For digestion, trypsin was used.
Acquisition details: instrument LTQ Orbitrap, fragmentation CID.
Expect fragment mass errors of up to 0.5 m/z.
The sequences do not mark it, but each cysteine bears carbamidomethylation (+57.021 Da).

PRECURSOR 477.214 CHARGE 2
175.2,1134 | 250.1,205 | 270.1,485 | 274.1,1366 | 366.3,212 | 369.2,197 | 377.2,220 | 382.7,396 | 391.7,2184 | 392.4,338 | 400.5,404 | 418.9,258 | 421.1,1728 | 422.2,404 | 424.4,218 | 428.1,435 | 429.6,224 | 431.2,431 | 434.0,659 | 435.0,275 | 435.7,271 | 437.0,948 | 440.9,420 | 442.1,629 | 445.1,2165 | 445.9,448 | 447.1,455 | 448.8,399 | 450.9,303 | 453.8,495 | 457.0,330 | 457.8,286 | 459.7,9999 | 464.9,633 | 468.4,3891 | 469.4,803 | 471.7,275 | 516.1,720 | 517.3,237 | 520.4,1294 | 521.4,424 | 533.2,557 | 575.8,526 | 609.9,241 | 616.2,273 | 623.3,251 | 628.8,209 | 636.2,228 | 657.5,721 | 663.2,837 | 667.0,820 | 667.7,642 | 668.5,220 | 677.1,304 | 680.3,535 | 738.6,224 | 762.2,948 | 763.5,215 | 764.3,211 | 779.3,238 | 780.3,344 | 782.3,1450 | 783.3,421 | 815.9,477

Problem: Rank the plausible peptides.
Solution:
1) GNDM[Oxidation]VM[Oxidation]VR, firm

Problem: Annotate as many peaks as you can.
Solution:
* 468.4 = precursor-H2O++
* 391.7 = y6++
* 421.1 = y3
* 782.3 = y6
* 274.1 = y2
* 520.4 = y4
* 175.2 = y1
* 762.2 = b7-NH3
* 663.2 = b6-NH3
* 667.0 = y5
* 516.1 = b5-NH3
* 434.0 = b4
* 533.2 = b5
* 680.3 = b6
* 270.1 = b3-NH3
* 521.4 = y4 isotope
* 783.3 = y6 isotope
* 422.2 = y3 isotope
* 779.3 = b7
* 517.3 = b5-NH3 isotope
* 764.3 = y6-H2O